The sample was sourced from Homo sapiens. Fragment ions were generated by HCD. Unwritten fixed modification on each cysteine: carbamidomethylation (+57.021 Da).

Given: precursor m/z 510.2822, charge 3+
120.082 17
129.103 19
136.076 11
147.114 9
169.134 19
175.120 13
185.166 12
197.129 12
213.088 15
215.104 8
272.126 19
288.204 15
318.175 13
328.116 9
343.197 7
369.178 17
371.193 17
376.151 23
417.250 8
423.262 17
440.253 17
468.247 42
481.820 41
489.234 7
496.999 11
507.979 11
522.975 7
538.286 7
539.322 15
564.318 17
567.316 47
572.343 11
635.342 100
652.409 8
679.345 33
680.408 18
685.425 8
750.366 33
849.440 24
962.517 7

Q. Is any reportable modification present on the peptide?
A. No, there is none to report.

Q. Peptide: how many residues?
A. The peptide has 14 residues.

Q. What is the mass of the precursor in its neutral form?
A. Subtract 1.00728 from the m/z and multiply the result by 3: 1527.825 Da.

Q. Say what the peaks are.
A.
147.114 y1
423.262 y3
538.286 y4
635.342 y5
318.175 y5++
750.366 y6
849.440 y7
962.517 y8
197.129 b2
369.178 b4
468.247 b5
567.316 b6
129.103 y1-H2O
169.134 a2
440.253 a5
539.322 a6
213.088 int. DP
215.104 int. VD
272.126 int. VDG
328.116 int. DPD
371.193 int. VDGV
376.151 int. PDY
489.234 int. PDYL
136.076 imm. Y

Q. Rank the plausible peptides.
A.
  PVDGVVLVDPDYLK | very high, 99%

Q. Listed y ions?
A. y1, y3, y4, y5, y6, y7 and y8.